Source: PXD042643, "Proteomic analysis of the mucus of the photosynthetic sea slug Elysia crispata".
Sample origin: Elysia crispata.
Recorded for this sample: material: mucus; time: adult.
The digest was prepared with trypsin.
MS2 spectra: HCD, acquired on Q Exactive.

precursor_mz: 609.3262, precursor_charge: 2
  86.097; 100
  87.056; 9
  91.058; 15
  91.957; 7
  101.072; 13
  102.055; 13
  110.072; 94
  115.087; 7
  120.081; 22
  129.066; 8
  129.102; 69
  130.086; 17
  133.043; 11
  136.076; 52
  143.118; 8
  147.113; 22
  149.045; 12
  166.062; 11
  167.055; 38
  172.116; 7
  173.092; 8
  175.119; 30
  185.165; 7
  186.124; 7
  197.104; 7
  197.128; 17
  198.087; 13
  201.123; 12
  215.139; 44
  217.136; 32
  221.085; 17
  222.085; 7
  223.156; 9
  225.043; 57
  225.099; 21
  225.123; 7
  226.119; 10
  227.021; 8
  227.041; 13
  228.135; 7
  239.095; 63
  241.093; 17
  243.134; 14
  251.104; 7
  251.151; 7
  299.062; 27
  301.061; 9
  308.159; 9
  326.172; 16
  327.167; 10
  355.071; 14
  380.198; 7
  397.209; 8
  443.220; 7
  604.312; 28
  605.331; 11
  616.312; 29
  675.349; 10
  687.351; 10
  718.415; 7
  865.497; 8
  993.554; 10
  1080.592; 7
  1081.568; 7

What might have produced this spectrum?
HSQFIGYPIR
Match probability: 0.99

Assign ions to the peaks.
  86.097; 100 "L/I immonium"
  87.056; 9 "n/a"
  91.058; 15 "n/a"
  91.957; 7 "n/a"
  101.072; 13 "Q immonium"
  102.055; 13 "n/a"
  110.072; 94 "H immonium"
  115.087; 7 "n/a"
  120.081; 22 "F immonium"
  129.066; 8 "n/a"
  129.102; 69 "n/a"
  130.086; 17 "n/a"
  133.043; 11 "n/a"
  136.076; 52 "Y immonium"
  143.118; 8 "n/a"
  147.113; 22 "n/a"
  149.045; 12 "n/a"
  166.062; 11 "n/a"
  167.055; 38 "n/a"
  172.116; 7 "n/a"
  173.092; 8 "n/a"
  175.119; 30 "y1"
  185.165; 7 "n/a"
  186.124; 7 "n/a"
  197.104; 7 "a2"
  197.128; 17 "n/a"
  198.087; 13 "n/a"
  201.123; 12 "n/a"
  215.139; 44 "n/a"
  217.136; 32 "n/a"
  221.085; 17 "n/a"
  222.085; 7 "n/a"
  223.156; 9 "n/a"
  225.043; 57 "n/a"
  225.099; 21 "b2"
  225.123; 7 "n/a"
  226.119; 10 "n/a"
  227.021; 8 "n/a"
  227.041; 13 "n/a"
  228.135; 7 "n/a"
  239.095; 63 "n/a"
  241.093; 17 "n/a"
  243.134; 14 "n/a"
  251.104; 7 "n/a"
  251.151; 7 "n/a"
  299.062; 27 "n/a"
  301.061; 9 "n/a"
  308.159; 9 "n/a"
  326.172; 16 "n/a"
  327.167; 10 "n/a"
  355.071; 14 "n/a"
  380.198; 7 "n/a"
  397.209; 8 "n/a"
  443.220; 7 "n/a"
  604.312; 28 "n/a"
  605.331; 11 "n/a"
  616.312; 29 "n/a"
  675.349; 10 "n/a"
  687.351; 10 "n/a"
  718.415; 7 "n/a"
  865.497; 8 "y7"
  993.554; 10 "y8"
  1080.592; 7 "y9"
  1081.568; 7 "n/a"